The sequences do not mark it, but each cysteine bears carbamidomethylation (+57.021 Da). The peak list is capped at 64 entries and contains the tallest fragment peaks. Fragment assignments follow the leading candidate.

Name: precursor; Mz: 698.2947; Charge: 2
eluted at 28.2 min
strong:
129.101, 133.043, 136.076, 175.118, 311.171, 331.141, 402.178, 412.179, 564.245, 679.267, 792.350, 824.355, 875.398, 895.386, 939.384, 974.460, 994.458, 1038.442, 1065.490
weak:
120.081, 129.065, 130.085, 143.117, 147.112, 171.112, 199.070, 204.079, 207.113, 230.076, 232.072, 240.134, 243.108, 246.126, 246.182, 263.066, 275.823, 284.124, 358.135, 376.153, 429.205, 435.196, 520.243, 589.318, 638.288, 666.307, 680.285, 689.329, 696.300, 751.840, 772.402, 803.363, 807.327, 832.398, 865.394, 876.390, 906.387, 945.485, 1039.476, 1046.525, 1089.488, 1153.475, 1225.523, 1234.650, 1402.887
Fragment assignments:
  129.065 b2+
  175.118 y1+
  243.108 b3+
  358.135 b4+
  376.153 internal M(ox)LD
  435.196 y3+
  564.245 y4+
  679.267 y5+
  792.350 y6+
  939.384 y7+
  974.460 y8-CH4SO+
  1038.442 y8+
  1089.488 y9-CH4SO+
  1153.475 y9+
Assignment: GANDVM(ox)LDEMER
Estimated probability: 0.99
Mods: oxidation on M6; Molecular formula: C54H90N16O23S2; Calculated mass: 1394.5806 Da; Precursor error: -4.1 ppm; Share of listed intensity explained: 29%; Bond coverage: 9 of 11; Protein match: T-complex protein 1 subunit alpha (cct-1, P41988); Species: Caenorhabditis elegans; Precursor neutral mass: 1394.575 Da

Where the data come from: The analysed material came from Caenorhabditis elegans. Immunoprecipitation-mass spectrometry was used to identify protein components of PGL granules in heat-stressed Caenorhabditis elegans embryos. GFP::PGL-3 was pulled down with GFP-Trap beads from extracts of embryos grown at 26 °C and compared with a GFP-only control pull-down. Conditions of this sample: material: embryos; treatment: heat stress (26 °C); extract: GFP-Trap immunoprecipitation. The protease used was trypsin. Fragmentation was carried out by HCD, with Orbitrap Exploris 480 as the instrument.